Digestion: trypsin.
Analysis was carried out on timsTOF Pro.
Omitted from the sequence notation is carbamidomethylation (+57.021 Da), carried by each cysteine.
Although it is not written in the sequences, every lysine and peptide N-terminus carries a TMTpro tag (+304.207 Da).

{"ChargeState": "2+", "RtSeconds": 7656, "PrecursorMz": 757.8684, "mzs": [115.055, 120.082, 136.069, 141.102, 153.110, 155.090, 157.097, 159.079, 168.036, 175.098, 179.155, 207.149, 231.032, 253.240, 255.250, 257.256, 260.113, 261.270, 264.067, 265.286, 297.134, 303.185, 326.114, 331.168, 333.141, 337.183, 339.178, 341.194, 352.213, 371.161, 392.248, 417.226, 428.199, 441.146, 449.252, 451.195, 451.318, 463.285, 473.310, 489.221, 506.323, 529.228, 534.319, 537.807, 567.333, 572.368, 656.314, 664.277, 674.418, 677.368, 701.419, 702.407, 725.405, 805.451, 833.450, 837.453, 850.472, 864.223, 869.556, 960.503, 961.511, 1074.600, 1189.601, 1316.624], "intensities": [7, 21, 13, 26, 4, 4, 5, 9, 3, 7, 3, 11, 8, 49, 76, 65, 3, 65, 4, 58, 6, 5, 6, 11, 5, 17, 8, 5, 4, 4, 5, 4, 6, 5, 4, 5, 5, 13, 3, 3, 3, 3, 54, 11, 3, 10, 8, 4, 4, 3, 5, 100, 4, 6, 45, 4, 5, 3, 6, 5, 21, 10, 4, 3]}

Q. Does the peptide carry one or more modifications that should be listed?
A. No, nothing to report.

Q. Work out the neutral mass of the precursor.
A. 1513.722 Da; that is (m/z − 1.00728) times 2.

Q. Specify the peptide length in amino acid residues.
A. 11 residues in total.

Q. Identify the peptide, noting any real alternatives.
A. SAAPAMQLDCF
ID confidence: 0.99

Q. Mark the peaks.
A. [(120.08, "immonium F"), (326.11, "y2"), (392.25, "b1"), (428.20, "internal-PAMQ"), (441.15, "y3"), (463.29, "b2"), (506.32, "a3"), (534.32, "b3"), (664.28, "y5-H2O"), (674.42, "a5"), (702.41, "b5"), (805.45, "a6"), (833.45, "b6"), (961.51, "b7"), (1074.60, "b8"), (1189.60, "b9")]

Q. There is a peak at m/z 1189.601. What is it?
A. The peak at m/z 1189.601 is the ion b9, which here means the first 9 residues (SAAPAMQLD), charge 1+.

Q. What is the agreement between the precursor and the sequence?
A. The theoretical m/z is 757.8688, which gives an error of -0.5 ppm.